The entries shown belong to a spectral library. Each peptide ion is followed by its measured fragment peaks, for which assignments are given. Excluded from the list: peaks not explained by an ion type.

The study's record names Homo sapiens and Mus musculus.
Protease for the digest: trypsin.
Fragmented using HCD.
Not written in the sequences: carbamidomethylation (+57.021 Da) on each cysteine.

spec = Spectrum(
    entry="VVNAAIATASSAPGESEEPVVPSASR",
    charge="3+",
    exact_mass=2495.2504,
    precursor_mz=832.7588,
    ms2={169.133: (6, "internal PV-CO"), 171.149: (6, "a2"), 197.128: (10, "internal PV"), 199.145: (5, "b2"), 217.082: (4, "internal ES"), 257.125: (5, "internal NAA"), 259.139: (4, "y5²⁺"), 284.124: (12, "internal PGE"), 296.197: (5, "internal PVV"), 313.187: (5, "b3"), 356.190: (7, "internal VNAA"), 371.156: (5, "internal PGES"), 384.228: (5, "b4"), 406.735: (15, "y8²⁺"), 455.261: (11, "b5"), 517.273: (69, "y5"), 568.347: (9, "b6"), 616.341: (14, "y6"), 629.239: (17, "internal PGESEE"), 639.386: (5, "b7"), 711.847: (5, "y14-H2O²⁺"), 715.409: (5, "y7"), 720.852: (27, "y14²⁺"), 740.429: (5, "b8"), 793.454: (8, "b9-H2O"), 811.467: (6, "b9"), 812.462: (100, "y8"), 941.504: (19, "y9"), 1038.559: (7, "b12-H2O"), 1070.546: (11, "y10"), 1157.577: (14, "y11"), 1343.646: (5, "y13"), 1440.696: (27, "y14")}
)
Match confidence: high